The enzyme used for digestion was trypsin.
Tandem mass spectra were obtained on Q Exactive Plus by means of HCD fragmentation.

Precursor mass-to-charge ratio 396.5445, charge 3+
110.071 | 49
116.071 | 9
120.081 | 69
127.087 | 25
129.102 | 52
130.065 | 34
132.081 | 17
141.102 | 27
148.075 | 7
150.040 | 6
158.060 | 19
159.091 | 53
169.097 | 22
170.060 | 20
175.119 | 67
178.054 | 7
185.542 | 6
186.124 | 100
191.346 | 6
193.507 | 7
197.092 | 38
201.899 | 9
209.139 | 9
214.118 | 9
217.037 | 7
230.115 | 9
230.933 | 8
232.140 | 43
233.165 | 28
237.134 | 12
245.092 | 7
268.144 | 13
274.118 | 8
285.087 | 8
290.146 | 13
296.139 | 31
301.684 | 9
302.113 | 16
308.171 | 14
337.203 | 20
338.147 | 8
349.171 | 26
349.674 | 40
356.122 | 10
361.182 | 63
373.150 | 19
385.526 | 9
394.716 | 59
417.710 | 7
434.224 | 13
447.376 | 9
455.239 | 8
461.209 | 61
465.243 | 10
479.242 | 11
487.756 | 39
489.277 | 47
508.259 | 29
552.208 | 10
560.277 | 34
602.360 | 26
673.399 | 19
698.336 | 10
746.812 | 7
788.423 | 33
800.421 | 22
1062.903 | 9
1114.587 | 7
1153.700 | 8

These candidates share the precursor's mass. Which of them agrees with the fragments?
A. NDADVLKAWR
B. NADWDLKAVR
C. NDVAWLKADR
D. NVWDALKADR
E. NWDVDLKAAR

NVWDALKADR, labeled D.

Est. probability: 0.99
Assigned peaks: immonium W at 159.091, y1 at 175.119, a2 at 186.124, b2-NH3 at 197.092, b2 at 214.118, y2 at 290.146, y5++ at 301.684, y6++ at 337.203, y3 at 361.182, WDA internal at 373.150, y7++ at 394.716, y8-NH3++ at 479.242, y8++ at 487.756, y4 at 489.277, y5 at 602.360, y6 at 673.399, y7 at 788.423